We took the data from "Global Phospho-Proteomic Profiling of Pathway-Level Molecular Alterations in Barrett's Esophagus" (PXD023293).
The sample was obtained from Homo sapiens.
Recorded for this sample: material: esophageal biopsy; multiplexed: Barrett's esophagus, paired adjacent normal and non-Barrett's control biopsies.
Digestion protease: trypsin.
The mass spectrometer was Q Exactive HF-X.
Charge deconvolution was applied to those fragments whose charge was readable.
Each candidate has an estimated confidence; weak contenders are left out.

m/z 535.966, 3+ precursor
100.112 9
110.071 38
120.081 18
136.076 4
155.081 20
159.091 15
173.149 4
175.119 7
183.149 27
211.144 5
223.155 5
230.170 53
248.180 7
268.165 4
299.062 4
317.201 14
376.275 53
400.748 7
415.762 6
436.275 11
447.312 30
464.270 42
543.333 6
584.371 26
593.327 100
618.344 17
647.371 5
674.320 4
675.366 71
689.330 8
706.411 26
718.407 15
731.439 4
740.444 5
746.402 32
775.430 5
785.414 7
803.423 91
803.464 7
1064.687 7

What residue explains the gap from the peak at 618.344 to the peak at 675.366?
The two peaks differ by 57.022; this matches glycine (G), residue mass 57.021.

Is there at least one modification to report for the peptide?
Yes, as follows: a TMT 6/10/11-plex tag on the N-terminus, carbamidomethylation on C11 and a TMT 6/10/11-plex tag on K12.

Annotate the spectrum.
y1+ +K(tmt) 376.275 | y3+ +GC(cam) 593.327 | y4+ +L 706.411 | y5+ +P 803.464 | b1+ +(tmt)-S 317.201 | b2+ +F 464.270 | b4+ +PG 618.344 | b5+ +G 675.366 | b6+ +A 746.402 | b7+ +G 803.423 | b7-H2O+ 785.414 | a2+ 436.275 | a5+ 647.371 | a6+ 718.407 | a7+ 775.430 | int(PG) 155.081 | int(PL-CO) 183.149 | int(PL) 211.144 | int(GPL) 268.165 | F immonium 120.081 | tag ion 230.170

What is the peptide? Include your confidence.
#1 (tmt)-SFPGGAGPLGC(cam)K(tmt) | 0.99

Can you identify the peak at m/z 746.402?
The peak at m/z 746.402 comes from b6+, that is, the first 6 residues (SFPGGA), charge 1+.

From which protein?
Ephrin type-A receptor 1 (EPHA1, P21709), residues 108 to 119.

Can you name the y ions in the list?
y1, y3, y4 and y5.

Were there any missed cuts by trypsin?
No site was missed.